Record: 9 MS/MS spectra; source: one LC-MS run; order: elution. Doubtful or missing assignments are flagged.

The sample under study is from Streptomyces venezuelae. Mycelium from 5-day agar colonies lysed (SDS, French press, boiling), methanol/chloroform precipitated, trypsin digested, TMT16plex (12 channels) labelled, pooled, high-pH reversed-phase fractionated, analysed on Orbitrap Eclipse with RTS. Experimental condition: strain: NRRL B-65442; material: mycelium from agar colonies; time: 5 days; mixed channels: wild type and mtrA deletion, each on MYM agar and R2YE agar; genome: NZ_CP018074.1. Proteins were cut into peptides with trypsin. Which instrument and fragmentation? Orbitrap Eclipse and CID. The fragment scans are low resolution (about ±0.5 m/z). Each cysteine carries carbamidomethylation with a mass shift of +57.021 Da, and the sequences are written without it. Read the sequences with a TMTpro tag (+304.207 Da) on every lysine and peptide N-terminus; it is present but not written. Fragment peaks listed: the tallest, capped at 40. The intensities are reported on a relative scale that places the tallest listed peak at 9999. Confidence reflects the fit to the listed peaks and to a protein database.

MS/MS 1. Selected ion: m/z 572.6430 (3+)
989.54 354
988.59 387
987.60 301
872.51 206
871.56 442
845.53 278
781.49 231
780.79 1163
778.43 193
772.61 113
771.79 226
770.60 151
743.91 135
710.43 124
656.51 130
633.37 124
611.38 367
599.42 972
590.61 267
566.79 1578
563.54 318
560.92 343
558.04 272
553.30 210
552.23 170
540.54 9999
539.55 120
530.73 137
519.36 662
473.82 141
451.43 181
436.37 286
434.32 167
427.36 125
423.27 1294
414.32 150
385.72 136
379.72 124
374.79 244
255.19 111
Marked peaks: 374.79 (y(3)++); 423.27 (y(4)++); 436.37 (b(5)++); 519.36 (b(2)); 553.30 (b(7)++); 566.79 (parent-H2O+++); 599.42 (y(7)++); 611.38 (y(2)); 845.53 (y(4)); 871.56 (b(5)); 872.51 (b(5) isotope)
Suggested sequence: VDHNTPHCK, probability 99%
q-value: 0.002
Protein's organism: Streptomyces venezuelae
Neutral mass: 1714.907 Da
Peptide ends: one end was not made by the enzyme

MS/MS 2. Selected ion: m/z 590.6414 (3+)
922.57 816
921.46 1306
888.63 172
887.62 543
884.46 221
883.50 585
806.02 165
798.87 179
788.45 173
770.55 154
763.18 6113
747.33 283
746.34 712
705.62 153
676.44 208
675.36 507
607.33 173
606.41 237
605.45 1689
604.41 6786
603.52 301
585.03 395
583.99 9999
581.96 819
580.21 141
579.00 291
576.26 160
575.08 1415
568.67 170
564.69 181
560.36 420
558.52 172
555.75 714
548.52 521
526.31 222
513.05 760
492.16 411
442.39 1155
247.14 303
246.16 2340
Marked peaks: 246.16 (y(2)); 442.39 (y(8)++); 513.05 (b(7)++); 526.31 (y(10)-H2O++); 548.52 (b(8)++); 560.36 (y(5)); 575.08 (y(11)-H2O++); 583.99 (y(11)++); 604.41 (b(3)); 605.45 (b(3) isotope); 675.36 (y(6)); 676.44 (y(6) isotope); 746.34 (y(7)); 747.33 (y(7) isotope); 763.18 (b(12)++); 788.45 (b(5)); 883.50 (y(8)); 884.46 (y(8) isotope); 887.62 (b(6)); 888.63 (b(6) isotope)
Suggested sequence: LADPSVHADQAN(deam)AR, probability 98%
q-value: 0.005
Protein's organism: Streptomyces venezuelae
Neutral mass: 1768.902 Da

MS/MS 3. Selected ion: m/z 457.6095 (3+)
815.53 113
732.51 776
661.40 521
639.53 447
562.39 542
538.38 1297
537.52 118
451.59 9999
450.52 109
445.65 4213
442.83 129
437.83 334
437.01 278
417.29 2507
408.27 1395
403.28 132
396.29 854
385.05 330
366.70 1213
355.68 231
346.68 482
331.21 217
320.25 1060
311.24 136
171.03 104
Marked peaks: 320.25 (y(3)++); 331.21 (b(4)++); 355.68 (y(4)++); 366.70 (b(5)++); 396.29 (y(5)-H2O++); 408.27 (b(6)-H2O++); 417.29 (b(6)++); 538.38 (y(2)); 562.39 (b(3)); 639.53 (y(3)); 661.40 (b(4)); 732.51 (b(5))
Suggested sequence: AADVATSK, probability 99%
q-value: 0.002
Protein's organism: Streptomyces venezuelae
Neutral mass: 1369.807 Da
Peptide ends: one end was not made by the enzyme

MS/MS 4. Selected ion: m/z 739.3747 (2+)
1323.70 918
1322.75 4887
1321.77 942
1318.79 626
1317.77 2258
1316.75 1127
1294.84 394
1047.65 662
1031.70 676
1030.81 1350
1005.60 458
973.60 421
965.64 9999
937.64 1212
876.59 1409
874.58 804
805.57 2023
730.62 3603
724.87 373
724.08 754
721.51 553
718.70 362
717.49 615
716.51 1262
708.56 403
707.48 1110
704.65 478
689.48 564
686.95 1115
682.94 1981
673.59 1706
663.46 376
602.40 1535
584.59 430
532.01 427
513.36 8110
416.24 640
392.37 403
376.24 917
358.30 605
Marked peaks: 392.37 (b(1)); 416.24 (y(3)); 513.36 (y(4)); 663.46 (b(4)); 716.51 (b(5)-H2O); 717.49 (b(5)-H2O isotope); 730.62 (parent-H2O++); 805.57 (b(6)); 937.64 (a(7)); 965.64 (b(7)); 973.60 (y(9)); 1294.84 (a(10)); 1322.75 (b(10)); 1323.70 (b(10) isotope)
Suggested sequence: SLGTAACPPYH, probability 99%
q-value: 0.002
Neutral mass: 1476.735 Da
Peptide ends: one end was not made by the enzyme

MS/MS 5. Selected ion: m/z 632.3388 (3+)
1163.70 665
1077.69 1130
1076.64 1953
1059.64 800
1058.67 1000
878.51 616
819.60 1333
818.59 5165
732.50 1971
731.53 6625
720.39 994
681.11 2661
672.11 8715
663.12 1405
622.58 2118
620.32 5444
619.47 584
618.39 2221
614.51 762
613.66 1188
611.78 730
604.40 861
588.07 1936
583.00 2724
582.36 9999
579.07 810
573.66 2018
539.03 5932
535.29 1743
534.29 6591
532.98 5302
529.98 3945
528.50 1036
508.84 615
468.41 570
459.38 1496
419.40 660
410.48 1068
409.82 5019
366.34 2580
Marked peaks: 366.34 (y(7)++); 419.40 (b(1)); 468.41 (b(6)++); 532.98 (b(7)++); 582.36 (b(8)++); 731.53 (y(7)); 732.50 (y(7) isotope); 1163.70 (b(8))
Suggested sequence: NMNASLEVPTATSVR picked at isotope +1, probability 15%; alternatively NMNASIEVPTATSVR picked at isotope +1, probability 15%
These differ only by I and L, which have the same mass.
Neutral mass: 1893.995 Da (M+1 peak)

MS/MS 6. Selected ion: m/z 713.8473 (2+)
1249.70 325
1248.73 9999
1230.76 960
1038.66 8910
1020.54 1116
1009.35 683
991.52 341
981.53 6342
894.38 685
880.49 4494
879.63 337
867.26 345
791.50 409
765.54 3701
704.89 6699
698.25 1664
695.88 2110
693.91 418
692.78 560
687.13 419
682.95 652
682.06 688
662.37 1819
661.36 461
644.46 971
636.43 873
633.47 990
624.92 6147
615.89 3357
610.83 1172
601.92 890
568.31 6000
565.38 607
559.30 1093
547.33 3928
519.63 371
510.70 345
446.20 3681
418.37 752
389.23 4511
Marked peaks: 389.23 (y(3)); 418.37 (b(1)); 446.20 (y(4)); 547.33 (y(5)); 565.38 (b(2)); 636.43 (b(3)); 662.37 (y(6)); 704.89 (parent-H2O++); 765.54 (b(4)); 791.50 (y(7)); 880.49 (b(5)); 981.53 (b(6)); 991.52 (y(9)-H2O); 1009.35 (y(9)); 1020.54 (b(7)-H2O); 1038.66 (b(7)); 1230.76 (b(9)-H2O); 1248.73 (b(9)); 1249.70 (b(9) isotope)
Suggested sequence: LM(ox)AEDTGPLC, probability 99%
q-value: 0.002
Protein's organism: Streptomyces venezuelae
Neutral mass: 1425.680 Da
Peptide ends: one end was not made by the enzyme

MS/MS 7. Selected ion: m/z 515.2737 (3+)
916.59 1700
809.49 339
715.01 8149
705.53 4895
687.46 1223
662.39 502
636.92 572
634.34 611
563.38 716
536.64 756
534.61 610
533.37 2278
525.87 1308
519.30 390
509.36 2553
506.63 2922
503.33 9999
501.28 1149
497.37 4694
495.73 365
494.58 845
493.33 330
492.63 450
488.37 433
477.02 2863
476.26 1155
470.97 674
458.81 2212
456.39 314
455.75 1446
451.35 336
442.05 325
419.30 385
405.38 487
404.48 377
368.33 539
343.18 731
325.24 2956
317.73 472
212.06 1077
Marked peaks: 317.73 (y(6)++); 368.33 (y(7)++); 404.48 (b(1)); 419.30 (y(3)); 442.05 (y(8)++); 455.75 (b(5)++); 476.26 (y(4)); 497.37 (b(6)-H2O++ or y(9)-H2O++); 506.63 (b(6)++ or y(9)++); 509.36 (parent-H2O+++); 525.87 (b(7)-H2O++); 533.37 (b(2) or y(5)); 563.38 (b(8)++); 636.92 (b(9)++); 662.39 (b(3)); 715.01 (b(10)++); 809.49 (b(4))
Suggested sequence: VEEFTTGGFRP, probability 99%
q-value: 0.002
Protein's organism: Streptomyces venezuelae
Neutral mass: 1542.799 Da
Peptide ends: one end was not made by the enzyme

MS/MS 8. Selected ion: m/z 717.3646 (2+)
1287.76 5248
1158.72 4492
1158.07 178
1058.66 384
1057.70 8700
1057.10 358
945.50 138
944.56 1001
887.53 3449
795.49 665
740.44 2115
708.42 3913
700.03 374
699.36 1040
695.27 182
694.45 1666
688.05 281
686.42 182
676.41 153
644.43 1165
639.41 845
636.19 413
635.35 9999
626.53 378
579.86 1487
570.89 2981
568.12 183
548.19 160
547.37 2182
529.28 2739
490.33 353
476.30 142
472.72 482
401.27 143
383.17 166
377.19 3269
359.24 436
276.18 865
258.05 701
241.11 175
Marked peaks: 258.05 (y(2)-H2O); 276.18 (y(2)); 359.24 (y(3)-H2O); 377.19 (y(3)); 490.33 (y(4)); 529.28 (y(5)-H2O); 547.37 (y(5)); 548.19 (y(5) isotope); 639.41 (b(3)); 676.41 (y(6)-H2O); 694.45 (y(6)); 695.27 (y(6) isotope); 708.42 (parent-H2O++); 740.44 (b(4)); 795.49 (y(7)); 887.53 (b(5)); 944.56 (b(6)); 945.50 (b(6) isotope); 1057.70 (b(7)); 1058.66 (b(7) isotope); 1158.72 (b(8)); 1287.76 (b(9))
Suggested sequence: GNYTFGLTEQ, probability 99%
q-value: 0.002
Protein's organism: Streptomyces venezuelae
Neutral mass: 1432.715 Da
Peptide ends: one end was not made by the enzyme

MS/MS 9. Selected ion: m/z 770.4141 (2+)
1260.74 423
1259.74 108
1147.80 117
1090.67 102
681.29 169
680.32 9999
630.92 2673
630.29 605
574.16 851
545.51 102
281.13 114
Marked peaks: 281.13 (y(2)); 630.29 (b(10)++); 1259.74 (b(10))
Suggested sequence: VELGEADAGLVY, probability 30%; alternatively VELGEADAGIVY, probability 30%
These differ only by I and L, which have the same mass.
Neutral mass: 1538.814 Da